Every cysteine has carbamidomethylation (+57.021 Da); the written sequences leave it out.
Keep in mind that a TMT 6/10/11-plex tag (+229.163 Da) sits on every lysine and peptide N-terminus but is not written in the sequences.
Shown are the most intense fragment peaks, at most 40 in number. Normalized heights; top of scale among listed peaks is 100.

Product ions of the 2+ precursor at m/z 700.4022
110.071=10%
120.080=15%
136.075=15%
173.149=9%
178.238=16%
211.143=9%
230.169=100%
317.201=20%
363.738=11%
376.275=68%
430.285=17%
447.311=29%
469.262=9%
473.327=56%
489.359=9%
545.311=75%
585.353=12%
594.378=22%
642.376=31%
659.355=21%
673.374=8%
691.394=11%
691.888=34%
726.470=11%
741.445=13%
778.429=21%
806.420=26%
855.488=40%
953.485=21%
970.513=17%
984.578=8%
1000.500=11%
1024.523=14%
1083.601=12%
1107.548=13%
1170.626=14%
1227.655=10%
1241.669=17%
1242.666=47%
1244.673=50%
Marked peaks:
y_1: 376.275
y_2: 447.311
y_3: 594.378
y_4: 741.445
y_5: 855.488
y_6: 970.513
y_7: 1083.601
b_1: 317.201
b_2: 430.285
b_3: 545.311
b_4: 659.355
b_5: 806.420
b_6: 953.485
b_7: 1024.523
a_5: 778.429
precursor-H2O²⁺: 691.394
precursor-NH3²⁺: 691.888
imm(F): 120.080
cleaved tag: 230.169
Candidates:
* SLDNFFAK, secure, 99%
Formula: C60[13C]8H104N12[15N]2O17
Calculated monoisotopic mass: 1398.7913 Da
Backbone bonds with an ion: 7 of 7
Species: Felis catus
Order taken from the database: none

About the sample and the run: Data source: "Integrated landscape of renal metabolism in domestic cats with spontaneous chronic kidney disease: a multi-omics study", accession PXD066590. Sample from Felis catus. Experimental condition: material: kidney cortex. Proteins were digested with trypsin. MS/MS acquired on Orbitrap Fusion Lumos.